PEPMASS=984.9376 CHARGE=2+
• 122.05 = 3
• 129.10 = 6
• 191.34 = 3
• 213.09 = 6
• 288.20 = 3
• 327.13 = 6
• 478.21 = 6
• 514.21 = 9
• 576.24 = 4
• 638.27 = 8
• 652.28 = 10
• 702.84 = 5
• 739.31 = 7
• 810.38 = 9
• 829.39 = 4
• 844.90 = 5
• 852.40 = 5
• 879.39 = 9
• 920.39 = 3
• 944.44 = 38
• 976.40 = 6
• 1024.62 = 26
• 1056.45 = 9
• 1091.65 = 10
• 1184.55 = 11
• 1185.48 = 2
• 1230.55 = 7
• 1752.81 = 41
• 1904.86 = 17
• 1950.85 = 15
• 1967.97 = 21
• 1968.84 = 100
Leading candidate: ESPDNIEKGM(ox)ISSSKTDD
ID confidence: 90%
Chemical formula: C78H129N21O36S | Error: -1.2 ppm | Measured neutral mass: 1967.861 Da | Order not fixed by the main ion series: E1-S2, P3-E7, G9-M10, T16-D18
Ion assignments: 327.13 -> PDN internal; 478.21 -> y4; 638.27 -> b6-H2O; 652.28 -> y6; 739.31 -> y7; 810.38 -> b15++; 852.40 -> y8; 1056.45 -> y10; 1184.55 -> y11; 1230.55 -> b11; 1752.81 -> y16

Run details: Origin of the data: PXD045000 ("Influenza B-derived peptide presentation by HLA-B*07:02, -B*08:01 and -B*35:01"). The material is from Homo sapiens. Experimental condition: strain: C1R.B*07:02; material: B-lymphoblastoid cells; genotype: transfected with HLA-B*07:02; treatment: uninfected; extract: HLA class I peptides immunopurified with W6/32 antibody; fraction: pool 2. The peptides were analyzed without enzymatic digestion. Run on Q Exactive.